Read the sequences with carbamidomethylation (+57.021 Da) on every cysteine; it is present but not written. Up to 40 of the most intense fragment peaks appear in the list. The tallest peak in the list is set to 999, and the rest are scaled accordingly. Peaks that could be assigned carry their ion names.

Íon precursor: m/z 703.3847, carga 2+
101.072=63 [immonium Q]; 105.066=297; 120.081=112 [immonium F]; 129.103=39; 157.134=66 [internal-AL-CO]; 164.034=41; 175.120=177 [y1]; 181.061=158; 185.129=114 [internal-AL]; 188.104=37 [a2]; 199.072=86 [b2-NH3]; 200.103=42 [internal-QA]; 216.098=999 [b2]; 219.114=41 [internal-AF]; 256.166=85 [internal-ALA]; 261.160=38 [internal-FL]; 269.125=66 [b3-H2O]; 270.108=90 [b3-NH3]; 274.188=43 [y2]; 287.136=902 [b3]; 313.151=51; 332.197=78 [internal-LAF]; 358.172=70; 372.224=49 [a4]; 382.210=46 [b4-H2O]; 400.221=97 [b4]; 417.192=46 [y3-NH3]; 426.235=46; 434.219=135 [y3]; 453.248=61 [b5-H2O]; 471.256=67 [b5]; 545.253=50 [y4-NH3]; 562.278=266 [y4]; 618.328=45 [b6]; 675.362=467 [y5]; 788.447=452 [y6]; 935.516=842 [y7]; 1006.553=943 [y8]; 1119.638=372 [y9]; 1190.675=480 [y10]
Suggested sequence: SQALAFLIQCVR - confident, 99%
Error: +0.1 ppm | Matched intensity: 91% | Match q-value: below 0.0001 | Protein's organism: Gibberella zeae | Residues the ladder does not order: S1-Q2

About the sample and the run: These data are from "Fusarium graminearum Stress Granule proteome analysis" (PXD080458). Sample: Fusarium graminearum. The sample: extract: stress granule-enriched fraction. Enzymatic digestion was performed using trypsin. Instrument for these spectra: Q Exactive.